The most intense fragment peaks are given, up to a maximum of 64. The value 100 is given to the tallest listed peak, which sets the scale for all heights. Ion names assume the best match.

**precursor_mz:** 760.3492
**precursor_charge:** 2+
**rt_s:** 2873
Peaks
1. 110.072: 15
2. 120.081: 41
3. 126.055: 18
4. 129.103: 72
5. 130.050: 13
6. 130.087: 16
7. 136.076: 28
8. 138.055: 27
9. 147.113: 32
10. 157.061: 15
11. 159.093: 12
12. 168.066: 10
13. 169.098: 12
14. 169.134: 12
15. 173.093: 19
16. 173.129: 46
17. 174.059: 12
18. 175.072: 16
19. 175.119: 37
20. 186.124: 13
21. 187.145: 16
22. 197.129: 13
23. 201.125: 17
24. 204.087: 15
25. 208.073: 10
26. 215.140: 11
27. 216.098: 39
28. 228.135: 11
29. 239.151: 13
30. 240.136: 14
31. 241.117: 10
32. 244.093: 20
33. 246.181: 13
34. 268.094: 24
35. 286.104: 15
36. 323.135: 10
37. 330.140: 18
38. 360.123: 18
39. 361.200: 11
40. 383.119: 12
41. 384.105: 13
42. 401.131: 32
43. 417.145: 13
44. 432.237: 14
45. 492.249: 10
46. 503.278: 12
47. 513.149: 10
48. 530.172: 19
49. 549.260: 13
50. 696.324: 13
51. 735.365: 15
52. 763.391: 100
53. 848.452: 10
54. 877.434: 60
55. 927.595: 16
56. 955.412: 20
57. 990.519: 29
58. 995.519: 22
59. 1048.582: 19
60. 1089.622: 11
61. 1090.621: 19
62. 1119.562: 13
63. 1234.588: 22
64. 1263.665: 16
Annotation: a1 (130.050), Y immonium (136.076), W immonium (159.093), y1 (175.119), b2-H2O (268.094), b2 (286.104), y2 (361.200), b3-H2O (383.119), b3-NH3 (384.105), b3 (401.131), y3 (432.237), y4 (503.278), b4-NH3 (513.149), b4 (530.172), y6 (763.391), y7 (877.434), y8 (990.519), y9 (1119.562), y10 (1234.588)
Peptide call: [Acetyl]-DQDELNPYAAWR
Probability correct: 60%
Competing matches: another sequence or form, probability 40%

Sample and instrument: Derived from Homo sapiens. Recorded for this sample: strain: HEK293T; material: cells; treatment: bait: NME4. Proteins were cut into peptides with trypsin. Instrument: Q Exactive HF, HCD.